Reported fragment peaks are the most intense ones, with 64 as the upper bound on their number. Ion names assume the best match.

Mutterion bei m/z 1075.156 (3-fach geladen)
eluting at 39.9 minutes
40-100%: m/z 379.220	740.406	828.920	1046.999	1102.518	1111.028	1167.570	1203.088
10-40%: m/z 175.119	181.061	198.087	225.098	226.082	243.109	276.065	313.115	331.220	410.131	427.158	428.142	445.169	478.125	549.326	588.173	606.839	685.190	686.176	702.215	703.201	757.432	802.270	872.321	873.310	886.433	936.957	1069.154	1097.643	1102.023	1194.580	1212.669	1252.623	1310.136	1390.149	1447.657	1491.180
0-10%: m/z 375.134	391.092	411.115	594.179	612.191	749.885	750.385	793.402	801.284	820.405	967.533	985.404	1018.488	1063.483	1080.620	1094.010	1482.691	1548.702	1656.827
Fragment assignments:
y1: 175.119
y2: 331.220
y6: 757.432
y6++: 379.220
y9: 1097.643
y9++: 549.326
y10: 1212.669
y10++: 606.839
y13++: 749.885
y14++: 793.402
y15: 1656.827
y15++: 828.920
y16++: 886.433
y17++: 936.957
y18++: 1018.488
y19++: 1046.999
y20++: 1111.028
y21++: 1167.570
y22++: 1203.088
y23++: 1252.623
y24++: 1310.136
y25++: 1390.149
y26++: 1447.657
y27++: 1491.180
b2: 243.109
b4: 445.169
y6-NH3: 740.406
y8-NH3: 967.533
y9-NH3: 1080.620
y15-NH3++: 820.405
y20-H2O++: 1102.023
y20-NH3++: 1102.518
y22-NH3++: 1194.580
b2-H2O: 225.098
b2-NH3: 226.082
b3-NH3: 313.115
b4-H2O: 427.158
b4-NH3: 428.142
b5-NH3: 588.173
b6-H2O: 702.215
b6-NH3: 703.201
b7-H2O: 801.284
b7-NH3: 802.270
b8-H2O: 872.321
b8-NH3: 873.310
b9-H2O: 985.404
parent-H2O+++: 1069.154
int(DC[+57.0215]): 276.065
int(C[+57.0215]DV): 375.134
int(DC[+57.0215]D): 391.092
int(SDC[+57.0215]D): 478.125
y13++ iso1: 750.385
Peptide call: QNSDC[+57.0215]DVAIQGYTDASGNDDINIPLSERR
Reliability: secure, 99%
Modified residues: carbamidomethylation on C5; Chemical formula: C130H207N41O53S; Calculated mass: 3222.4484 Da; Explained intensity: 91%; Precursor neutral mass: 3222.446 Da

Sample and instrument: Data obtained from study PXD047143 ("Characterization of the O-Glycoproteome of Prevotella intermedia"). Sample origin: Prevotella intermedia ATCC 25611 = DSM 20706. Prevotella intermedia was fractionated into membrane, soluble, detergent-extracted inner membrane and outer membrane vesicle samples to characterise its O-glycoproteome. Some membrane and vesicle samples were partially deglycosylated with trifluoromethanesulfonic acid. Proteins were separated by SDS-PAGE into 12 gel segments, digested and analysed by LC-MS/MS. Sample conditions: strain: ATCC 25611. Digestion: trypsin. Acquisition was done on Orbitrap Fusion Lumos.